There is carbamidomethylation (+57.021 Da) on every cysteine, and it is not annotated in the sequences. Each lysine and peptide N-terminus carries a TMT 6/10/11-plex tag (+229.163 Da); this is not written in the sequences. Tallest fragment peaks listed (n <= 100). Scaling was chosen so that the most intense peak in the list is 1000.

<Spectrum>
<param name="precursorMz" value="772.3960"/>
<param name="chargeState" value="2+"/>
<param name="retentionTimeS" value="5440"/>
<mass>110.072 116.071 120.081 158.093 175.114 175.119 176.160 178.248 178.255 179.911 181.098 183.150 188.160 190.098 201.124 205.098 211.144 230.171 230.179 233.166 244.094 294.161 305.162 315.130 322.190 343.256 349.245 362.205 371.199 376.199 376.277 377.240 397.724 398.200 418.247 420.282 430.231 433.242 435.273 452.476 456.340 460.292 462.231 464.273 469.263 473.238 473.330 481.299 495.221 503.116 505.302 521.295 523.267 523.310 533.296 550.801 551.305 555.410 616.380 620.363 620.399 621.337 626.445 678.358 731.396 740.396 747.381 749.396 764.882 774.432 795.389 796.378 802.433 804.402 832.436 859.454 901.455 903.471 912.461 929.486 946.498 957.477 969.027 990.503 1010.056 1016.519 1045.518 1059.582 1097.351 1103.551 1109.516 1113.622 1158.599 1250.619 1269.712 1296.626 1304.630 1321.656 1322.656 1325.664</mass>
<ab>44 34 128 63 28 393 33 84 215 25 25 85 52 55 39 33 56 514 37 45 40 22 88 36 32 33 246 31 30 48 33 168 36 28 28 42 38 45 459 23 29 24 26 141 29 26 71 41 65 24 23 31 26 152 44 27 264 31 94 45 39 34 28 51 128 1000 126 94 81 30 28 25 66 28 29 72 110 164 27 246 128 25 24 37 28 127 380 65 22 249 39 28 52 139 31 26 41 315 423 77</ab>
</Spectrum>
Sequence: FSSPM[Oxidation]AGADLFR, confident
Mods: oxidation on M5
Molecular formula: C66[13C]4H107N16[15N]O20S
Theoretical neutral mass: 1542.7704 Da
Precursor mass error: +4.6 ppm
Cleavages seen: 9 of 11
Source protein: Phosphoribosylformylglycinamidine synthase (Dhaf_1471, B8FNZ8)
Measured neutral mass: 1542.777 Da
Order not fixed by the main ion series: P4-M5, A8-D9
Identified fragments:
y1	175.119
y2	322.190
y3	435.273
y5	621.337
y6	678.358
y7	749.396
b1	377.240
b2	464.273
b3	551.305
b5	795.389
b9	1109.516
y1-NH3	158.093
y2-NH3	305.162
y3-NH3	418.247
y8-CH4SO	832.436
y9-CH4SO	929.486
y10-CH4SO	1016.519
y11-CH4SO	1103.551
b3-H2O	533.296
b5-CH4SO	731.396
b6-CH4SO	802.433
b7-CH4SO	859.454
b9-CH4SO	1045.518
b10-CH4SO	1158.599
a1	349.245
a3	523.310
prec-CH4SO²⁺	740.396
internal GAD	244.094
internal AGAD	315.130
Imm-F	120.081
tag ion	230.171

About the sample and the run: The material is from Desulfitobacterium hafniense DCB-2. Sample details: strain: DCB-2; material: cells; extract: OFF-Gel peptide fraction; fraction: 04. Peptides were produced with trypsin as the protease. Instrument = Orbitrap Fusion Lumos; fragmentation = HCD.